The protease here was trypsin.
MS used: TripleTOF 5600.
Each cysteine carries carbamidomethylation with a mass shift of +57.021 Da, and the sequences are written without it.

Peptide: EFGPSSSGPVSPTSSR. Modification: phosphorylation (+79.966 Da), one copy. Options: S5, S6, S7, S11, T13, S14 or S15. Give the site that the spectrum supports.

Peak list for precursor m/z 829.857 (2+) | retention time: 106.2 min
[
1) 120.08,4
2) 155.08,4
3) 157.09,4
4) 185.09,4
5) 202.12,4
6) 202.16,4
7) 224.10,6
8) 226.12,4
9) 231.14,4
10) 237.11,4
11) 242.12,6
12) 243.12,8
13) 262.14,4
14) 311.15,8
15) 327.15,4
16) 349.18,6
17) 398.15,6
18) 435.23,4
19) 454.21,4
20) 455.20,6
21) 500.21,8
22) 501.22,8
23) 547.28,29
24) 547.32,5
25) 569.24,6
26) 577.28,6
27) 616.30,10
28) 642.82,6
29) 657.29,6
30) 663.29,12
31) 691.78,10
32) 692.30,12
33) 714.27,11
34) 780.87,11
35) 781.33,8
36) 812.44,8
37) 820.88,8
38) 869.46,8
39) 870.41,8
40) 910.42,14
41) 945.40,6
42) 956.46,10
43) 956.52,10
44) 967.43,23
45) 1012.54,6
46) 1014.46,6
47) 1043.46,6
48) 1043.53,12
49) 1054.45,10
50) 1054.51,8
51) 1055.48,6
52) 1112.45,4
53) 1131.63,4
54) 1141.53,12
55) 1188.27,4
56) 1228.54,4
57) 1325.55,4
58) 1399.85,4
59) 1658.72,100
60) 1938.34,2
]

S11, not T13, is consistent with y5 at 547.28 and b11 at 1112.45. S11 fits y3 at 349.18, y5 at 547.28 and b11 at 1112.45; the alternative, S14, fails to. The ions b7 at 692.30, y8 at 910.42 and y9 at 967.43 fit S11 and not S7. The modification is on S11: EFGPSSSGPVS[+79.9663]PTSSR.

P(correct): 0.99
Fragment annotation: 120.08: imm(F), 349.18: y3, 435.23: y9-H3PO4++, 500.21: b5-H2O, 547.28: y5, 616.30: y6-H3PO4, 642.82: y14-H3PO4++, 663.29: y13++, 692.30: b7, 714.27: y6, 780.87: precursor-H3PO4++, 812.44: y8-H3PO4, 869.46: y9-H3PO4, 910.42: y8, 956.46: y10-H3PO4, 967.43: y9, 1014.46: b11-H3PO4, 1043.53: y11-H3PO4, 1054.45: y10, 1112.45: b11, 1228.54: y12, 1658.72: precursor